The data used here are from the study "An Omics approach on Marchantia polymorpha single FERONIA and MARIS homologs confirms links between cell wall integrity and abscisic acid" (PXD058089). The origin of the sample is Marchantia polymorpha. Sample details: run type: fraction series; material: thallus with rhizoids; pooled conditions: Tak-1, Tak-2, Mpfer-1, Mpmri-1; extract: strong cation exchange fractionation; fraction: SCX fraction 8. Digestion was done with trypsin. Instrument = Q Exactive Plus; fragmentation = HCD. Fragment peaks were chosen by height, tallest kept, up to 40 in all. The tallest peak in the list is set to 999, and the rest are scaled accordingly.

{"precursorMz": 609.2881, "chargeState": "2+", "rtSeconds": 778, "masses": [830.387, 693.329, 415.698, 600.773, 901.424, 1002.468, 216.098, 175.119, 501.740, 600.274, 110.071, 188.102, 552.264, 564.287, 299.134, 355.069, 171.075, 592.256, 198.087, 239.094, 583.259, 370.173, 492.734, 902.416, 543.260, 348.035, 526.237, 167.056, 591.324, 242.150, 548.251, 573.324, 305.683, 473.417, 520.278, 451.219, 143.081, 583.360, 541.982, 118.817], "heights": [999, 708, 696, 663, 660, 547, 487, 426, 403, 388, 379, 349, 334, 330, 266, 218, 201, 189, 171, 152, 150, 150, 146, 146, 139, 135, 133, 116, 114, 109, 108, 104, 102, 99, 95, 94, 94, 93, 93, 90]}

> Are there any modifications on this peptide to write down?
The answer is no.

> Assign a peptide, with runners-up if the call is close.
NTTAHENFQR
Conf.: very strong

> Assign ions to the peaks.
y1 at 175.12, y4 at 564.29, y5 at 693.33, y6 at 830.39, y6++ at 415.70, y7 at 901.42, y7++ at 451.22, y8 at 1002.47, y8++ at 501.74, y9++ at 552.26, b2 at 216.10, y8-H2O++ at 492.73, y9-H2O++ at 543.26, b2-H2O at 198.09, b3-H2O at 299.13, b4-H2O at 370.17, a2 at 188.10, precursor-H2O++ at 600.27, precursor-NH3++ at 600.77, Imm-H at 110.07

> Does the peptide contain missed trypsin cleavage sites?
No.

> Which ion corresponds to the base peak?
The peak at m/z 830.387 is the ion y6, which here means the last 6 residues (HENFQR), charge 1+.

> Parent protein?
pyruvate decarboxylase (AXG93_488s1160, A0A176W4U7), residues 394 to 403; the same sequence is also encoded elsewhere (other genes: 1).